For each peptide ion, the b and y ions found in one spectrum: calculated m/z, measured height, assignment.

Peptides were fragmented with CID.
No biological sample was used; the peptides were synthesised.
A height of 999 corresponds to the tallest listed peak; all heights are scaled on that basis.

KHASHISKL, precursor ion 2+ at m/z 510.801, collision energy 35
230.660 30 y4²⁺
260.197 70 y2
266.161 30 b2
337.198 20 b3
337.690 10 b6²⁺
347.229 30 y3
378.224 40 y7²⁺
381.206 90 b7²⁺
424.230 50 b4
445.254 999 b8²⁺
446.754 569 y8²⁺
460.313 40 y4
561.289 80 b5
597.372 40 y5
674.373 60 b6
684.404 20 y6
755.441 90 y7
761.405 200 b7
889.500 20 b8
892.500 70 y8

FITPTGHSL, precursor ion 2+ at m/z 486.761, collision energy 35
261.160 397 b2
306.161 26 y6²⁺
356.193 282 y3
362.207 435 b3
413.214 38 y4
421.214 64 b8²⁺
459.260 26 b4
514.262 13 y5
611.315 653 y6
712.362 999 y7

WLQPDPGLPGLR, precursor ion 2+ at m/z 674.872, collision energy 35
300.171 90 b2
428.229 300 b3
442.277 260 y4
525.282 240 b4
640.309 110 b5
709.436 290 y7
824.462 20 y8
907.467 130 b8
921.515 999 y9
1049.574 100 y10
1174.625 10 b11

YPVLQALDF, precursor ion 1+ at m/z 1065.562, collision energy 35
473.276 50 b4
593.293 50 y5
601.334 200 b5
672.372 300 b6
706.377 70 y6
785.456 310 b7
900.483 999 b8
902.498 20 y8